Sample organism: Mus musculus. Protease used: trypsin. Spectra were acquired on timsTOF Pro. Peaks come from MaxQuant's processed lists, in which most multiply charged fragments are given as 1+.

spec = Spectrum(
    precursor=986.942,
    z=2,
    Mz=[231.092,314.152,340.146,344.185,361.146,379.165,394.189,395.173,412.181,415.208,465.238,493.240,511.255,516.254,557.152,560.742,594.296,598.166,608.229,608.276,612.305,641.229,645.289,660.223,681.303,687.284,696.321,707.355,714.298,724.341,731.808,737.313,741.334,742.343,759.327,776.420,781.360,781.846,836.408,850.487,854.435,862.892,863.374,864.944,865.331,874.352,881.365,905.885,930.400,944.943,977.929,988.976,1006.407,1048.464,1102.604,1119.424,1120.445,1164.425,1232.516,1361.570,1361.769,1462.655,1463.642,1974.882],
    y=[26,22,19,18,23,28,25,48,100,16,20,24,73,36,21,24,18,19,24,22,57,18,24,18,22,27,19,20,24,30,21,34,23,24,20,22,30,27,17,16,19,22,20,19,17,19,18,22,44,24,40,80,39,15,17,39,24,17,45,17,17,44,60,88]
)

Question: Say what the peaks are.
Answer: 412.181 -> b3, 415.208 -> y3, 493.240 -> b4-H2O, 511.255 -> b4, 516.254 -> y4, 594.296 -> b5-H2O, 612.305 -> b5, 681.303 -> y11 2+, 731.808 -> y12 2+, 741.334 -> b6, 759.327 -> y6-NH3, 781.360 -> y13 2+, 836.408 -> b7-H2O, 854.435 -> b7, 862.892 -> y14 2+, 874.352 -> y7-NH3, 977.929 -> prec-H2O 2+, 1232.516 -> y10, 1361.570 -> y11, 1462.655 -> y12

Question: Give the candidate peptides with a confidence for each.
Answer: {"FTYVTELNNDMETMHK": "99%"}

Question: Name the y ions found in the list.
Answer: y3, y4, y10, y11, y12, y13 and y14.

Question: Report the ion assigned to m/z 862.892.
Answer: The ion at m/z 862.892 is y14 2+, corresponding to the last 14 residues (YVTELNNDMETMHK), charge 2+.

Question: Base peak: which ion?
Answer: The ion at m/z 412.181 is b3, corresponding to the first 3 residues (FTY), charge 1+.